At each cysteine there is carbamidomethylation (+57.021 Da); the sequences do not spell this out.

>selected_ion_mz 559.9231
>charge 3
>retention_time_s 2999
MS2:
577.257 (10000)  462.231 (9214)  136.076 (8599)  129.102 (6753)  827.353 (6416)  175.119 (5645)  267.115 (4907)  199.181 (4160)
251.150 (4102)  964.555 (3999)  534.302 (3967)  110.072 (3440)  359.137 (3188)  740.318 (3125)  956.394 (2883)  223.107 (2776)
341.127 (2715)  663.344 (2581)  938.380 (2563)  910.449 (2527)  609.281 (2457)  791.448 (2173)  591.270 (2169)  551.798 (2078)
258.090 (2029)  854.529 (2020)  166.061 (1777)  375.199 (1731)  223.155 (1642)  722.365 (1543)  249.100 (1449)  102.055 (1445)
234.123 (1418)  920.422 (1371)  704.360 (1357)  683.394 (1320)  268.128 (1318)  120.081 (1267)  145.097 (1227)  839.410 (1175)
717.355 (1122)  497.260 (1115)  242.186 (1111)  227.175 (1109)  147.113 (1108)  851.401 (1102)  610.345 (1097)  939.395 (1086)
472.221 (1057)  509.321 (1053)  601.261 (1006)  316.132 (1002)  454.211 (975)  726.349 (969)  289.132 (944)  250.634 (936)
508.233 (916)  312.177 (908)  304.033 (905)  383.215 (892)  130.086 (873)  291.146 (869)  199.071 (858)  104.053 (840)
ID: IHPCTIESYDSAER [almost certain, 99%]
Modifications: only the fixed ones
Chemical formula: C70H108N20O26S
Theoretical neutral mass: 1676.7464 Da
Mass error: +0.6 ppm
Explained intensity: 57%
Observed mass: 1676.747 Da
Order taken from the database: I1-H2, P3-C4, A12-E13
Identified fragments: 175.119 (y1), 375.199 (y3), 462.231 (y4), 577.257 (y5), 289.132 (y5++), 740.318 (y6), 827.353 (y7), 956.394 (y8), 251.150 (b2), 508.233 (b4), 609.281 (b5), 722.365 (b6), 851.401 (b7), 223.107 (y4-NH3++), 938.380 (y8-H2O), 591.270 (b5-H2O), 704.360 (b6-H2O), 920.422 (b8-H2O), 223.155 (a2), 258.090 (internal-PC), 341.127 (internal-PCT-H2O), 359.137 (internal-PCT), 472.221 (internal-PCTI), 601.261 (internal-PCTIE), 102.055 (Imm-E), 110.072 (Imm-H), 136.076 (Imm-Y)

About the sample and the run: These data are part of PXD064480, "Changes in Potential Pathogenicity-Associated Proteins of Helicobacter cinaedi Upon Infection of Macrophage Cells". Organism(s): Helicobacter cinaedi CCUG 18818 = ATCC BAA-847. Sample details: strain: ATCC BAA-847. For digestion, trypsin was used. Mass spectrometer: Q Exactive HF.